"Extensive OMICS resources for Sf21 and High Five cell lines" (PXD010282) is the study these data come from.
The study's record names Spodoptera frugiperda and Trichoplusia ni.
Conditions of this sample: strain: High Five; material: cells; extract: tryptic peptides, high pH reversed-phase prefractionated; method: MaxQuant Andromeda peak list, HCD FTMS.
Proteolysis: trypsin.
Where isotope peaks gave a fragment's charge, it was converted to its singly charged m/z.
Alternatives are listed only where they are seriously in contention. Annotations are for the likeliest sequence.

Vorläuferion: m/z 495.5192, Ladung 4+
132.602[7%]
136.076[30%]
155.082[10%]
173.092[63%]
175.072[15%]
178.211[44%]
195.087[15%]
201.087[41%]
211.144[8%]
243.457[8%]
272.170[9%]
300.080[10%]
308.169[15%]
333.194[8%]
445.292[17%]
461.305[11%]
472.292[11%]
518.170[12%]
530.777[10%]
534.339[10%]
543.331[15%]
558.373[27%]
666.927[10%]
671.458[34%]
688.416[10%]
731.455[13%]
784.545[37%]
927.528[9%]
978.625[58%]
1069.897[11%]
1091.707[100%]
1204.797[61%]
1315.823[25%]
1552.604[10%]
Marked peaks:
- y4, 445.29
- y5 +I, 558.37
- y6 +L, 671.46
- y7 +L, 784.55
- y8^2+ +H, 461.31
- y9 +G, 978.63
- y10 +L, 1091.71
- y11 +L, 1204.80
- y12^2+ +Q, 666.93
- y13^2+ +E, 731.46
- b2 +AE, 201.09
- b5 +DSD, 518.17
- y12-NH3, 1315.82
- a2, 173.09
- internal GH, 195.09
Potential peptides: {"AEDSDEQLLGHLLIAARK": "99%"}
Molecular formula: C85H143N25O29
Precursor error: -0.3 ppm
Bond coverage: 11 of 17
Neutral mass: 1978.048 Da
Residues whose order the peaks leave open: A1-E2, D3-D5, A15-K18